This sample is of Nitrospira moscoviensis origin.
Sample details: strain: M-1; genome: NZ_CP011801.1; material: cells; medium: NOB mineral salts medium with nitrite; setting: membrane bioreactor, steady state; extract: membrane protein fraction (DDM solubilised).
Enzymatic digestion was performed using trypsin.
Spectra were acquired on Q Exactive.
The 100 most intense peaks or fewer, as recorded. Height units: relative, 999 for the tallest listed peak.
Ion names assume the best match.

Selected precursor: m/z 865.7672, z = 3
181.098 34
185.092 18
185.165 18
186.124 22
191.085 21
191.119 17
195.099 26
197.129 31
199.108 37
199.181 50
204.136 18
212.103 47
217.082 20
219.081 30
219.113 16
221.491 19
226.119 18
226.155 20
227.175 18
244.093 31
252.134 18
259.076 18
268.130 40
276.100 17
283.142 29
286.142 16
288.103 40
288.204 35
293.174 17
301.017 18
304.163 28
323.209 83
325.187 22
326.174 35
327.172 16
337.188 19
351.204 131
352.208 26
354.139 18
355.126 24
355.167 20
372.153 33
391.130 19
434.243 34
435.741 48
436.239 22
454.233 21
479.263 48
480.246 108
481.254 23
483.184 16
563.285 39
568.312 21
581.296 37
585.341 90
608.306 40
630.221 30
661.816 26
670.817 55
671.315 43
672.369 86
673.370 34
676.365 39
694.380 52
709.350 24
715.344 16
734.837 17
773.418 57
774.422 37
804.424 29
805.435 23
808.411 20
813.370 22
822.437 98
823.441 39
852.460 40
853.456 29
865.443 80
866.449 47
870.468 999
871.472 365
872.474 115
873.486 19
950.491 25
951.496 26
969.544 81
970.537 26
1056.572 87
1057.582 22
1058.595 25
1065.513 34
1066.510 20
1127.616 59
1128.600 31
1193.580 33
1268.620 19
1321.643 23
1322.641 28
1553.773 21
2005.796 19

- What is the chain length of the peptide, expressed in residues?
  25 amino acid residues.

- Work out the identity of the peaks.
  304.163 = y2 +ER; 585.341 = y5 +PAI; 293.174 = y5++; 672.369 = y6 +S; 773.418 = y7 +T; 870.468 = y8 +P; 435.741 = y8++; 969.544 = y9 +V; 1056.572 = y10 +S; 1127.616 = y11 +A; 226.119 = b3 +GAP; 283.142 = b4 +G; 479.263 = b6 +PV; 608.306 = b7 +E; 709.350 = b8 +T; 822.437 = b9 +I; 950.491 = b10 +Q; 1193.580 = b12 +QD; 1321.643 = b13 +Q; 568.312 = y5-NH3; 852.460 = y8-H2O; 804.424 = b9-H2O; 181.098 = internal PT-H2O; 185.092 = internal SP; 191.085 = internal M[Oxidation]A-CO; 197.129 = internal PV; 199.108 = internal PT; 219.081 = internal M[Oxidation]A; 244.093 = internal QD; 252.134 = internal PGP; 268.130 = internal PTS-H2O; 276.100 = internal QM[Oxidation]; 286.142 = internal PTS; 326.174 = internal PVE; 351.204 = internal PGPV; 372.153 = internal QQD; 391.130 = internal DQM[Oxidation]; 454.233 = internal PTSPA; 480.246 = internal PGPVE; 581.296 = internal PGPVET; 352.208 = internal PGPV isotope; 436.239 = y8++ isotope; 481.254 = internal PGPVE isotope; 673.370 = y6 isotope; 774.422 = y7 isotope; 823.441 = b9 isotope; 871.472 = y8 isotope; 872.474 = y8 2nd isotope; 951.496 = b10 isotope; 1057.582 = y10 isotope; 1322.641 = b13 isotope

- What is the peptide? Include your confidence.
    GAPGPVETIQQDQM[Oxidation]ASVPTSPAIER 99%

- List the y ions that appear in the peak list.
  y2, y5, y6, y7, y8, y9, y10 and y11.

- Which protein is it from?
  Peptidoglycan-associated lipoprotein (pal, A0A0K2GHI1), residues 46 to 70.